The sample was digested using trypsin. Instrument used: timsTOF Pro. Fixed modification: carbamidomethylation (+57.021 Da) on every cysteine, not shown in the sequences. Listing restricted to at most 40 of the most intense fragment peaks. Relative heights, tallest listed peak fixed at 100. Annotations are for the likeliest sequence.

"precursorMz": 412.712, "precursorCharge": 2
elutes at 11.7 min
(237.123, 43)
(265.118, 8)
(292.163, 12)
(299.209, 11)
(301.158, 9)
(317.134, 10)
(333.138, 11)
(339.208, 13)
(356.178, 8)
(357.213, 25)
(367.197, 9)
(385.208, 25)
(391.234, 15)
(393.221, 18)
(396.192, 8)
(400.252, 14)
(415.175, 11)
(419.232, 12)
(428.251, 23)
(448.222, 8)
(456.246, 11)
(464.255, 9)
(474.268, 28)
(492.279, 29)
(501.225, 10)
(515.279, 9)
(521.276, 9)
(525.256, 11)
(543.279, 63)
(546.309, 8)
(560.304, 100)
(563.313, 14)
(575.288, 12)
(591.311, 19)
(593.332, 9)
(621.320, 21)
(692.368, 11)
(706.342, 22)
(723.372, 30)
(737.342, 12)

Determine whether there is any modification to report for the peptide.
No reportable modification.

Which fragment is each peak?
y3 (333.138); y5 (560.304); y6 (723.372); b2 (265.118); b4 (492.279); b5 (621.320); b6 (692.368); y4-NH3 (415.175); y5-NH3 (543.279); y6-NH3 (706.342); b4-H2O (474.268); a2 (237.123); a5 (593.332); int. YK (292.163); int. KVE (357.213); int. YKV (391.234); int. KVEA (428.251)

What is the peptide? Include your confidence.
TYKVEAN
ID confidence: 0.95

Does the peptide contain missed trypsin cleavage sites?
Cleavage did not occur after K3; the total is 1.

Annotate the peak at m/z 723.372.
What appears at m/z 723.372 is y6, namely the last 6 residues (YKVEAN), charge 1+.

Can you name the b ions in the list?
b2, b4, b5 and b6.